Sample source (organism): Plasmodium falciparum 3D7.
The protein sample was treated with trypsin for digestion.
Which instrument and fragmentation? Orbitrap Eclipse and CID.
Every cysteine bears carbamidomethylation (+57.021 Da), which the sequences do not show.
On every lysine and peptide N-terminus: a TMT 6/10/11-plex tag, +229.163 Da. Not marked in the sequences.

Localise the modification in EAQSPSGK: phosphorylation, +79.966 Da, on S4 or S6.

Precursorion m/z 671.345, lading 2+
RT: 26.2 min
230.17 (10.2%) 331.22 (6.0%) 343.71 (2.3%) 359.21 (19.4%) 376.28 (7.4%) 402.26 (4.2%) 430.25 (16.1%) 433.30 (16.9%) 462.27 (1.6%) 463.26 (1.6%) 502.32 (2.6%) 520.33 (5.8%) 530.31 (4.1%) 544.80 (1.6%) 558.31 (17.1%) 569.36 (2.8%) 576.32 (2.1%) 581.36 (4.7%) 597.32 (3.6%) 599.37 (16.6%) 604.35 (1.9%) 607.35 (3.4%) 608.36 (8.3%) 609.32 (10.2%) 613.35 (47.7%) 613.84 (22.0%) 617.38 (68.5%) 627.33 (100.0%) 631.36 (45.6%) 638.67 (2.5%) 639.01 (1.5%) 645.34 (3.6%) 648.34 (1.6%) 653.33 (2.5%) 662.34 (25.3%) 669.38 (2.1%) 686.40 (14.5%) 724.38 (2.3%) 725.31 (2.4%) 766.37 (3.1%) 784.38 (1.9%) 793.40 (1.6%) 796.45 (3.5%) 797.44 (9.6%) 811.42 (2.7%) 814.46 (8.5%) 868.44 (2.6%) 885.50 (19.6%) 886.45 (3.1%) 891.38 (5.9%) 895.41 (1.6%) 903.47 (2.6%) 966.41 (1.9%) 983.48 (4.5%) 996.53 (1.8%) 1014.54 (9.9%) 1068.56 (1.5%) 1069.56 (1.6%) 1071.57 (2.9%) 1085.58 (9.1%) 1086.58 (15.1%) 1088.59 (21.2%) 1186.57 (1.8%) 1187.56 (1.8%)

The fragment evidence, y3 at 520.33, y4 at 617.38 and b4 at 725.31, agrees with S4 but not with S6. The modification is placed on S4, which gives EAQS(+79.97)PSGK.

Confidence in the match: firm, 99%
Assigned peaks:
627.33  b4-H3PO4
617.38  y4
662.34  precursor-H2O²⁺
885.50  y7-H3PO4
359.21  b1
558.31  b3
433.30  y2
599.37  y4-H2O
430.25  b2
686.40  y5-H3PO4
230.17  cleaved tag
814.46  y6-H3PO4
376.28  y1
331.22  a1
891.38  b6-H2O
520.33  y3
983.48  y7
402.26  a2
530.31  a3
766.37  y5-H2O
811.42  b6-H3PO4
868.44  b7-H3PO4
502.32  y3-H2O
725.31  b4
343.71  y5-H3PO4²⁺
724.38  b5-H3PO4
784.38  y5
966.41  b7
895.41  y6-NH3